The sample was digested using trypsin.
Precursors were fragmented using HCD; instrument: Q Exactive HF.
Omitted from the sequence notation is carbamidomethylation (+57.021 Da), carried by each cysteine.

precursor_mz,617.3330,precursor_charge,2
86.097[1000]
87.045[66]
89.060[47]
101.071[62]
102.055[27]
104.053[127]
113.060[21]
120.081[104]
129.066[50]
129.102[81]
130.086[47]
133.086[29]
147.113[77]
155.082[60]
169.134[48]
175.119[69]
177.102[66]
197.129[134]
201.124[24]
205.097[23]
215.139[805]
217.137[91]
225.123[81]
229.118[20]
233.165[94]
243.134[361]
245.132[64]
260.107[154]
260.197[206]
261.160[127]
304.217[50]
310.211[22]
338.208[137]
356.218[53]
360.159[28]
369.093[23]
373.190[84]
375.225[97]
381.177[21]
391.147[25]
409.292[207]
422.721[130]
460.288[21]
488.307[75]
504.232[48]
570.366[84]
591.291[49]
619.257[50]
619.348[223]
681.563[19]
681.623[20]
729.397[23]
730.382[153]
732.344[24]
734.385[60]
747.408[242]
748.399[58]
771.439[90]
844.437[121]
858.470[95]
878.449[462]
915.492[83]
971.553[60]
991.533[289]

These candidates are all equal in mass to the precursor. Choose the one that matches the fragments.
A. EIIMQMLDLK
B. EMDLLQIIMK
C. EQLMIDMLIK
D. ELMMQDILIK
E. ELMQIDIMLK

A: EIIMQMLDLK. The counts of b and y ions that match are 10 for A, 1 for B, 3 for C, 4 for D and 5 for E.

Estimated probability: 99%
Interpreted peaks: {"147.113": "y1 +K", "260.197": "y2 +L", "375.225": "y3 +D", "488.307": "y4 +L", "619.348": "y5 +M", "747.408": "y6 +Q", "878.449": "y7 +M", "991.533": "y8 +I", "243.134": "b2 +EI", "356.218": "b3 +I", "129.102": "y1-H2O", "130.086": "y1-NH3", "729.397": "y6-H2O", "730.382": "y6-NH3", "225.123": "b2-H2O", "338.208": "b3-H2O", "102.055": "a1", "215.139": "a2", "201.124": "LD-CO internal", "217.137": "IM-CO internal", "229.118": "LD internal", "245.132": "IM internal", "260.107": "MQ internal", "360.159": "MLD internal", "373.190": "IMQ internal", "391.147": "MQM internal", "504.232": "IMQM internal", "86.097": "Imm-L/I", "101.071": "Imm-Q", "104.053": "Imm-M"}